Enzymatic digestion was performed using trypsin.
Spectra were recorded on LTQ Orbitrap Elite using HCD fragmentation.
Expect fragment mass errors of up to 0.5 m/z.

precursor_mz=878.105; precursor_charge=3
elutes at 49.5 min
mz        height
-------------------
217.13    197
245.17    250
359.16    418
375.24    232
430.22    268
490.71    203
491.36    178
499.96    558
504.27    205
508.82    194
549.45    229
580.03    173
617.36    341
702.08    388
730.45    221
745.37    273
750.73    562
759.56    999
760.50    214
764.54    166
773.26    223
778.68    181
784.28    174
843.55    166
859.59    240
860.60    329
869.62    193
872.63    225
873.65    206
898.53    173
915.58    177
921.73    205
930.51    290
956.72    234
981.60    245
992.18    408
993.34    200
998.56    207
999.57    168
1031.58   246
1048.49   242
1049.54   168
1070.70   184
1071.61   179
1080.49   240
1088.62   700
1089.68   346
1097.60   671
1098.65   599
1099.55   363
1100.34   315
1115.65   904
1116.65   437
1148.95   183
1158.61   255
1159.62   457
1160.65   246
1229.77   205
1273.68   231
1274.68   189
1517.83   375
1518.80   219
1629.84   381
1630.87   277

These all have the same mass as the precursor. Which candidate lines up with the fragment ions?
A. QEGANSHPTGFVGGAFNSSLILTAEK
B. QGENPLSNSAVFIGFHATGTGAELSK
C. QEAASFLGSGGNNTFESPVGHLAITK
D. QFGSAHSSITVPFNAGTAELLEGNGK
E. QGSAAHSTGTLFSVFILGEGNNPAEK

Option D. In terms of matched b and y ions, the counts are 3 for A, 4 for B, 3 for C, 20 for D and 5 for E.

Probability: 99%
Fragment annotation: 759.56 is y15++, 1115.65 is b11+, 1088.62 is y11+, 1097.60 is b11-H2O+, 1159.62 is y12+, 1116.65 is b11+ iso1, 702.08 is y14-H2O++, 1517.83 is y15+, 1089.68 is y11+ iso1, 617.36 is y6+, 930.51 is y9+, 430.22 is y8++, 1160.65 is y12+ iso1, 1031.58 is y10+, 859.59 is y8+ or y17++, 375.24 is y4+, 1273.68 is y13+, 773.26 is b15++, 730.45 is y7+, 1518.80 is y15+ iso1, 998.56 is b10-H2O+, 504.27 is y5+, 508.82 is b10++, 1274.68 is y13+ iso1, 491.36 is b5+, 915.58 is b9+, 784.28 is b8-H2O+, 898.53 is b9-NH3+, 999.57 is b10-H2O+ iso1